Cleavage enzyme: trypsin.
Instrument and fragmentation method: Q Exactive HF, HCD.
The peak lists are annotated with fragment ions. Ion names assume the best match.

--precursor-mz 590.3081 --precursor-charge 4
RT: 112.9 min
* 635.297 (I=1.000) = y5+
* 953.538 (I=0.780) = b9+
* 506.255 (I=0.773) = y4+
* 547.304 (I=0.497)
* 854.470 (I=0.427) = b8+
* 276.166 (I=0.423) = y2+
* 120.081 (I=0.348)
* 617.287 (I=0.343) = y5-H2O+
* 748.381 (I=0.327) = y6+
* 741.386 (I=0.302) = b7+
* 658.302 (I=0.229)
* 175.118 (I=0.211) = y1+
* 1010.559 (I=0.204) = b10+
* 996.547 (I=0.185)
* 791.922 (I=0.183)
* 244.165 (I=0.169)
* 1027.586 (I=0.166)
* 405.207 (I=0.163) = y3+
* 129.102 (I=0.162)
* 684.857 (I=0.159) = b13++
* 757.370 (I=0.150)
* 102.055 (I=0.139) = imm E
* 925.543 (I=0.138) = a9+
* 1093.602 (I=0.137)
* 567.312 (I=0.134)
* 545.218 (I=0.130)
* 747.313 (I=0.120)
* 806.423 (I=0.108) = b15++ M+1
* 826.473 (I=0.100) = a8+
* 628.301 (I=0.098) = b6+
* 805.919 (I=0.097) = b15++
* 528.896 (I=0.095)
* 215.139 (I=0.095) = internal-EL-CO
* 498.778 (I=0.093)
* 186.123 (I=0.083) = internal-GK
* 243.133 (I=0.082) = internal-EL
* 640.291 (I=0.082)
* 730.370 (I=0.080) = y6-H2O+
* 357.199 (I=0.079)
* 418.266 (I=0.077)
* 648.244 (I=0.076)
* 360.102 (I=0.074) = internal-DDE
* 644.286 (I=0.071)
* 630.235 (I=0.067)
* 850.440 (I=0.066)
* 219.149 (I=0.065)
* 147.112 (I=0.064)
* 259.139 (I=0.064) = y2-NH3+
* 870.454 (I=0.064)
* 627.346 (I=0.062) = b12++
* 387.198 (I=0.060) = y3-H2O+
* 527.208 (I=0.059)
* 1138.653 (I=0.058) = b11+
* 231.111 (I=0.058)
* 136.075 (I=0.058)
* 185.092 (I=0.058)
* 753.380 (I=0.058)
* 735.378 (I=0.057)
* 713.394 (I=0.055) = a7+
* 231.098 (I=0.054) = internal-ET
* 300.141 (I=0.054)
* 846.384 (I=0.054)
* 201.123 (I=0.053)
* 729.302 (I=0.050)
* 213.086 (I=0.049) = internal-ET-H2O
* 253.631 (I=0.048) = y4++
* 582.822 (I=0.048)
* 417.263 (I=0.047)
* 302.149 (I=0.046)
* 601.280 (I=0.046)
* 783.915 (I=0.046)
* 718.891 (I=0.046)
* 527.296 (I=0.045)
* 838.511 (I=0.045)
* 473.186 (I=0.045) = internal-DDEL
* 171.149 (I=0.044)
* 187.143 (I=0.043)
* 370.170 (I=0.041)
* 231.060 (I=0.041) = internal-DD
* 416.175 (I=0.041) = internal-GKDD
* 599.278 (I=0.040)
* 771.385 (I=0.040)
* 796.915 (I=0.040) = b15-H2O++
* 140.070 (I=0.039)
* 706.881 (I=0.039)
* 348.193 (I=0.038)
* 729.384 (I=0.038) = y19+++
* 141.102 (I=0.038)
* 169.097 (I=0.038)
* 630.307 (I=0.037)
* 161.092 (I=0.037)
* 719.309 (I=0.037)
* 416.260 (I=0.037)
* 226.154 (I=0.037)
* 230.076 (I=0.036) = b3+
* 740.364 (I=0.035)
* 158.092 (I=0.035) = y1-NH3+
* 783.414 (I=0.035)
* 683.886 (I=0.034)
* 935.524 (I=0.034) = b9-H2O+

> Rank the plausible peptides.
DGGIRELLVGKDDELLETETR
P(correct): 0.99

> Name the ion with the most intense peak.
That peak, m/z 635.297, is y5+: the last 5 residues (ETETR), charge 1+.